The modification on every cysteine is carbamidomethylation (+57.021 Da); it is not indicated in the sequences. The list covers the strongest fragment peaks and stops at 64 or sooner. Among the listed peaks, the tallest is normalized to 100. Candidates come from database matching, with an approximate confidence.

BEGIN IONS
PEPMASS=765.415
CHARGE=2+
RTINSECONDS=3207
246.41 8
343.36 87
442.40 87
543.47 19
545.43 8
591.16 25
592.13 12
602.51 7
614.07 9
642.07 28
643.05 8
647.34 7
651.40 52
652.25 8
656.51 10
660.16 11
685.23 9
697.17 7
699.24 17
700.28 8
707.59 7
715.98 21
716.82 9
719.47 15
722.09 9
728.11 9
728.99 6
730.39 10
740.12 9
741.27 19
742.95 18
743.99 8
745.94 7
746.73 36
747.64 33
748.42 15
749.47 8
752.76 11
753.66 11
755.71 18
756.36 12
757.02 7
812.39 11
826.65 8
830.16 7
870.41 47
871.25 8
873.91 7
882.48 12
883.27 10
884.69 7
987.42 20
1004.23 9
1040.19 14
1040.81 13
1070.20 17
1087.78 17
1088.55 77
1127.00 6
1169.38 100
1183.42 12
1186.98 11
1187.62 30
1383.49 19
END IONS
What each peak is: [(246.41, "y2 +VK"), (343.36, "y3 +P"), (442.40, "y4 +V"), (543.47, "y5 +T"), (656.51, "y6 +L"), (870.41, "y8 +VD"), (1040.81, "y10 +GI"), (651.40, "y12^2+ +TC"), (660.16, "b6"), (987.42, "b9 +VDL"), (1088.55, "b10 +T"), (1187.62, "b11 +V"), (741.27, "b7-H2O"), (756.36, "p-H2O^2+"), (871.25, "y8 13C")]
Interpretation: DITCGIVDLTVPVK
How sure: 99%
Competing matches: n/a
PTMs: only the fixed ones
Molecular formula: C67H116N16O22S
Residues the ladder does not order: D1-I2, T3-C4, G5-I6, V7-D8, V13-K14

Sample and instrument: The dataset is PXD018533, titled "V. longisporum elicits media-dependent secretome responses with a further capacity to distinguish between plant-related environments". The specimen is from Verticillium longisporum. Experimental condition: strain: Vl43; material: culture supernatant (exoproteome); medium: simulated xylem medium; time: 4 days in test medium after 4 days pre-culture. Proteins were proteolysed with trypsin. Acquisition details: instrument LTQ Orbitrap Velos, fragmentation CID. MS2 resolution: low (0.5 m/z tolerance).